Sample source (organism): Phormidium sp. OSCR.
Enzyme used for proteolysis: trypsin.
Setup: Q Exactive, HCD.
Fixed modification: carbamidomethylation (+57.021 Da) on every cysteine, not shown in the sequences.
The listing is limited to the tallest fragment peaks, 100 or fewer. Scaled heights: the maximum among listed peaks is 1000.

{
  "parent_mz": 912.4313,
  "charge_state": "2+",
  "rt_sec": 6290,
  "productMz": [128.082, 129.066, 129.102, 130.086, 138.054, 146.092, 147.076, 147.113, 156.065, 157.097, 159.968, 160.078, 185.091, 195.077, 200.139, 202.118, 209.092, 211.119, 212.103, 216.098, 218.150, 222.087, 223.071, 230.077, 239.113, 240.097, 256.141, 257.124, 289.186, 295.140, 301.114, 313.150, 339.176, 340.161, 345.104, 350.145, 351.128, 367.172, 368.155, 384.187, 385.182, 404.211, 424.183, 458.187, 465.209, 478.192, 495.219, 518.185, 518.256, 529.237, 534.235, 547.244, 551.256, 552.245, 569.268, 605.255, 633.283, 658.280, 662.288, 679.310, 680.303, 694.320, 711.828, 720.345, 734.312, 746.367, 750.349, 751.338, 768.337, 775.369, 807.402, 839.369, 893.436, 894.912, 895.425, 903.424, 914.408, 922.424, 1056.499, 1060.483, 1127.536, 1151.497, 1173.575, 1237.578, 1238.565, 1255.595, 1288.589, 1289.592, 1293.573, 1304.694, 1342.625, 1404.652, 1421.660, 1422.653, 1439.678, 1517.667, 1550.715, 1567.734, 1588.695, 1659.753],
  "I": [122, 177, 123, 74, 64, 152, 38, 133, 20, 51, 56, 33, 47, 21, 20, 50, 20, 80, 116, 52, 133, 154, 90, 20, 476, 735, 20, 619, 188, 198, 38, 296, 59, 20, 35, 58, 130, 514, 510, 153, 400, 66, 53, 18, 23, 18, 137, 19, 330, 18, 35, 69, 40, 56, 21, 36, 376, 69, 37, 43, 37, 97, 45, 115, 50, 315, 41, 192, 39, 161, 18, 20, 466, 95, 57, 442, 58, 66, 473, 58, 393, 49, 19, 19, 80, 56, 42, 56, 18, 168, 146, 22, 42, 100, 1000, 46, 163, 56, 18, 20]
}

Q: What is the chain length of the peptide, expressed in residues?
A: Its length is 16 residues.

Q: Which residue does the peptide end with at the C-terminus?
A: Lysine, written K.

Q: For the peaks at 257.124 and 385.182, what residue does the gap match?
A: The peaks are 128.058 apart, matching glutamine (Q) with residue mass 128.059.

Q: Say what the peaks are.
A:
mz,ion
129.102,y1-H2O
130.086,y1-NH3
147.113,y1
157.097,internal PS-CO
185.091,internal PS
200.139,y2-H2O
216.098,internal SQ
218.150,y2
230.077,internal DN
239.113,b2-H2O
240.097,b2-NH3
257.124,b2
289.186,y3
295.140,internal QPS-H2O
301.114,internal NDA
313.150,internal QPS
345.104,internal DND
367.172,b3-H2O
368.155,b3-NH3
384.187,internal PSQA
385.182,b3
404.211,y4
458.187,internal LDND
465.209,b4-NH3
518.256,y5
551.256,b5-H2O
552.245,b5-NH3
569.268,b5
633.283,y6
679.310,b6-H2O
680.303,b6-NH3
694.320,internal PSQAYF
711.828,y13-NH3++
720.345,y13++
746.367,y7
750.349,b7-H2O
751.338,b7-NH3
775.369,y14-H2O++
893.436,y8
903.424,p-H2O++
1056.499,y9
1060.483,b9-H2O
1127.536,y10
1173.575,b10-H2O
1237.578,y11-H2O
1238.565,y11-NH3
1255.595,y11
1288.589,b11-H2O
1289.592,b11-H2O 13C
1342.625,y12
1421.660,y13-H2O
1422.653,y13-NH3
1439.678,y13
1517.667,b13-H2O
1550.715,y14-NH3
1567.734,y14
1588.695,b14-H2O

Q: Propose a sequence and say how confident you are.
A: QQQPSQAYFLDNDAAK
Est. probability: 99%

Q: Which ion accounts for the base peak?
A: At m/z 1439.678: y13, corresponding to the last 13 residues (PSQAYFLDNDAAK), charge 1+.